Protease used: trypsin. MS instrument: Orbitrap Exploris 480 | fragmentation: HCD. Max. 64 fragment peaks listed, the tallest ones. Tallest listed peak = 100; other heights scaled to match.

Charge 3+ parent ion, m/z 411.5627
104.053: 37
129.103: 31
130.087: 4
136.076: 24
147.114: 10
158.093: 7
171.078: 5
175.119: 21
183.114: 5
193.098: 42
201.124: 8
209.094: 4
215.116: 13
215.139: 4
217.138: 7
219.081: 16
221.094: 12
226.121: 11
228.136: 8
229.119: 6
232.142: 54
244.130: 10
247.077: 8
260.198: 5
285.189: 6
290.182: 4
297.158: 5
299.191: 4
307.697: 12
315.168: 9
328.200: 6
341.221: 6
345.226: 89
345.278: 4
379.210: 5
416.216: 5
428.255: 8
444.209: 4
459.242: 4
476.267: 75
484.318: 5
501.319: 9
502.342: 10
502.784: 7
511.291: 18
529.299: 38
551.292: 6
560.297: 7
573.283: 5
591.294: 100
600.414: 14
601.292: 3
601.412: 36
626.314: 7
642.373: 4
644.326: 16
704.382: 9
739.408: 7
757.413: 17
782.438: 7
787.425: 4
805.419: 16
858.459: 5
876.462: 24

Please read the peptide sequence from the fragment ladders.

Precursor (3+) at m/z 411.5627: neutral mass 1231.666 Da.

The y series is read from the C-terminus and starts from water plus a proton (19.018):
y1 175.119: +156.101 = R
y2 232.142: +57.023 = G
y3 345.226: +113.084 = L/I
y4 476.267: +131.041 = M
y5 591.294: +115.027 = D
y6 704.382: +113.088 = L/I
y7 805.419: +101.037 = T
y8 876.462: +71.043 = A
Mass difference, last y ion to MH+: 356.21 = an open gap

b series read N-terminus first; origin at a proton (1.007):
b2 229.119: +228.112 = perhaps D + L/I, or E + V, or M + P (order unknown)
b4 428.255: +199.136 = perhaps A + K (order unknown)
b5 529.299: +101.044 = T
b7 757.413: +228.114 = perhaps D + L/I, or E + V (order unknown)

From b 229.119, y 876.462 and the neutral mass: 128.10 = K

These singly charged ions give only part of the sequence: <gap 228.112>KATLDMLGR. L is written for L/I.

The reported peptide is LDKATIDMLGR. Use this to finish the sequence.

228.112: LD, 228.111 by calculation
The whole peptide comes to 1231.659 Da, against 1231.666 measured.

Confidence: almost certain
Assigned peaks: 175.12 [y1], 232.14 [y2], 345.23 [y3], 476.27 [y4], 591.29 [y5], 704.38 [y6], 805.42 [y7], 876.46 [y8], 502.78 [y9^2+], 560.30 [y10^2+], 229.12 [b2], 428.26 [b4], 529.30 [b5], 757.41 [b7], 379.21 [b7^2+], 158.09 [y1-17], 215.12 [y2-17], 328.20 [y3-17], 459.24 [y4-17], 573.28 [y5-18], 858.46 [y8-18], 551.29 [y10-18^2+], 511.29 [b5-18], 739.41 [b7-18], 201.12 [a2], 215.14 [TI internal], 219.08 [DM-28 internal], 244.13 [DK internal], 247.08 [DM internal], 315.17 [DKA internal], 416.22 [DKAT internal], 104.05 [imm. M]